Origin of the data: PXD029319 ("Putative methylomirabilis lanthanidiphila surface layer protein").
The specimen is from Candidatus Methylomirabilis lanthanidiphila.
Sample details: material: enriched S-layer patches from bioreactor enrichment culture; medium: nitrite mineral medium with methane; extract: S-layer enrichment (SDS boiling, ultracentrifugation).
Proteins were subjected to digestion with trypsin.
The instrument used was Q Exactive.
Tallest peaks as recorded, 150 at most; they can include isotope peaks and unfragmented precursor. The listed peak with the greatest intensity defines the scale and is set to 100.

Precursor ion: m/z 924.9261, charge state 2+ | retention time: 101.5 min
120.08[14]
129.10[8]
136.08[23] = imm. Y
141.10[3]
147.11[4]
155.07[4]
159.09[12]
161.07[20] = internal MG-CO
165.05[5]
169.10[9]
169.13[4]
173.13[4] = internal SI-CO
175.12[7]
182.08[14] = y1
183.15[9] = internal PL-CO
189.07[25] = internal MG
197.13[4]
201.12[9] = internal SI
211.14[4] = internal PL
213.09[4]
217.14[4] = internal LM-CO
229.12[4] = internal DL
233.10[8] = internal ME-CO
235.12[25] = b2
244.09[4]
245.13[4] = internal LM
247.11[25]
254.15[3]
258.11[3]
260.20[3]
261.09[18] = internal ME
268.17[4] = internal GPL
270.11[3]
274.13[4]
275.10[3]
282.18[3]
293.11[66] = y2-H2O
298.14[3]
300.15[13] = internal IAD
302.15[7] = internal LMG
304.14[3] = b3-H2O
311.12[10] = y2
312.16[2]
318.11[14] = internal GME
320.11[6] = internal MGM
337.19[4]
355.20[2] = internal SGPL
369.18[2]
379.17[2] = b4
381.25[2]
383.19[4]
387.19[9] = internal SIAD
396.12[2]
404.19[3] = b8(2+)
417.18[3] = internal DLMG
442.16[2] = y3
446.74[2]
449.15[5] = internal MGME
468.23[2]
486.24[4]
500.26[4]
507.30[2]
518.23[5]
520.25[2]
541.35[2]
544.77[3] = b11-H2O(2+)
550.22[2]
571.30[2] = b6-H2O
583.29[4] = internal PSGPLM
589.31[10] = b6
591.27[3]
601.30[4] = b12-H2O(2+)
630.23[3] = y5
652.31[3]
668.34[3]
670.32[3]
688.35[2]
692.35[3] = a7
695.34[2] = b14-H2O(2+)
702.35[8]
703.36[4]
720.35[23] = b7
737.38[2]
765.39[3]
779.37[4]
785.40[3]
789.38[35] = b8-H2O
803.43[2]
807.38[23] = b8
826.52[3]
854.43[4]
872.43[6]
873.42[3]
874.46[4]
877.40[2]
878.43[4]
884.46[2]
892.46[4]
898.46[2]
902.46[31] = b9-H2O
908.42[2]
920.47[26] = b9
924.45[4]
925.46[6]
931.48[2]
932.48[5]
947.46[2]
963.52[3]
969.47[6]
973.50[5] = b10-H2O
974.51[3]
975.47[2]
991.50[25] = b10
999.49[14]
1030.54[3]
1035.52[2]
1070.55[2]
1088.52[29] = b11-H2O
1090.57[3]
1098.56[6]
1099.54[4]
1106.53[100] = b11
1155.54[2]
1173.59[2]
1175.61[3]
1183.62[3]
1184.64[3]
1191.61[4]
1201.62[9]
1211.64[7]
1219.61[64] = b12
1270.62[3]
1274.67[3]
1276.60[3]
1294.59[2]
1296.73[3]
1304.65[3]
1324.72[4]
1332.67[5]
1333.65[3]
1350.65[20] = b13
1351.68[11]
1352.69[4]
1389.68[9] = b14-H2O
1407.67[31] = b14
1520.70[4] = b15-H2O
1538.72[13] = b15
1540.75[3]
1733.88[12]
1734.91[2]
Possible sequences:
1) HPSGPLMSIADLMGMEY - almost certain
Theoretical neutral mass: 1847.8256 Da; Precursor error: +6.5 ppm; Explained intensity: 66%; Bond coverage: 13 of 16; From protein: Ammonia monooxygenase (MELA_02442, A0A564ZNC4); Protein's organism: Candidatus Methylomirabilis; Measured neutral mass: 1847.838 Da; Order not shown by the fragments: H1-P2, S3-G4, P5-L6